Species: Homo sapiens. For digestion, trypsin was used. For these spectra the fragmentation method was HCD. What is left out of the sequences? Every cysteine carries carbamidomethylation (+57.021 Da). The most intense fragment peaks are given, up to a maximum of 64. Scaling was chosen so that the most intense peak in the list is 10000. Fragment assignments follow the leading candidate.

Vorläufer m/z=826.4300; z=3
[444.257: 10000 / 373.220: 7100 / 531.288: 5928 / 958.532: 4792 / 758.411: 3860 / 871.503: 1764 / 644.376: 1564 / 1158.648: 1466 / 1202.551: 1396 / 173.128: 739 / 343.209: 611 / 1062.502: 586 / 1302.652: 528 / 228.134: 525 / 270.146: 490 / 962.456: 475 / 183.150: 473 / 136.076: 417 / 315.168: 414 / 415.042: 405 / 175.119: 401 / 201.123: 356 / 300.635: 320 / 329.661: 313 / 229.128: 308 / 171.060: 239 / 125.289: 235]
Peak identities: imm. Y 136.076; int. TV-28 173.128; y1 175.119; a2 183.150; int. TV 201.123; int. IN 228.134; int. APT 270.146; int. SIN 315.168; y3 373.220; y4 444.257; y5 531.288; y6 644.376; y7 758.411; y8 871.503; y9 958.532; b9 1062.502; y11 1158.648; b11-18 1202.551
Ranking:
1. PLLEEDTYTGTVSISINLSAPTR, probability 90%
Modifications: none | Molecular formula: C108H177N27O39 | Error: -0.6 ppm | Backbone bonds with an ion: 10 of 22 | Measured neutral mass: 2476.268 Da | Residues whose order the peaks leave open: P1-T9, G10-V12, S13-I14, P21-T22